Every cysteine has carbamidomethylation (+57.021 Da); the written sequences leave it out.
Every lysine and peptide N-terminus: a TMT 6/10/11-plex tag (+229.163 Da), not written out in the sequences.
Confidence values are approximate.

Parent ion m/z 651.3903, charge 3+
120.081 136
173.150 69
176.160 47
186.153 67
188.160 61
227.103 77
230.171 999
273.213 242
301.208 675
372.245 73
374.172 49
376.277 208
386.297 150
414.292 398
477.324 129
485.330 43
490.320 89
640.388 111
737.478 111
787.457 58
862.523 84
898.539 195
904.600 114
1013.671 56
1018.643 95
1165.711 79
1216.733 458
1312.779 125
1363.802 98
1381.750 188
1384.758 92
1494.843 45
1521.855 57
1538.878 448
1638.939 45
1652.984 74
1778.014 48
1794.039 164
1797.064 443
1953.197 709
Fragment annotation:
- tag ion, 230.171
- b1, 301.208
- y9, 1538.878
- b2, 414.292
- a1, 273.213
- y1, 376.277
- a2, 386.297
- imm F, 120.081
- y7, 1312.779
- y4, 904.600
- b4, 640.388
- y5, 1018.643
- y2, 490.320
- y6, 1165.711
- int(PE), 227.103
- b5, 787.457
- y9-17, 1521.855
- int(PEF), 374.172
Rank 1: ALPEFFNGKNK
Certainty: 99%
Modified residues: only the fixed ones
Elemental formula: C83[13C]12H149N18[15N]3O22
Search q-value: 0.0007
Order not fixed by the main ion series: P3-E4, G8-K9

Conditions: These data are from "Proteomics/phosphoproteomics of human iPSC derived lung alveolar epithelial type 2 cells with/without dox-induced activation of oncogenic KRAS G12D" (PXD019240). The biological source of the sample is Homo sapiens. Experimental condition: strain: iPSC line with NKX2-1 GFP and SFTPC tdTomato reporters; material: iPSC-derived alveolar epithelial type 2 cells; genotype: doxycycline-inducible KRAS G12D in AAVS1; extract: whole proteome; tmt mix: doxycycline vs vehicle. The digesting enzyme was trypsin. Acquisition was done on Q Exactive HF-X. Processing: isotope clusters collapsed and converted to charge 1; other peaks left as measured.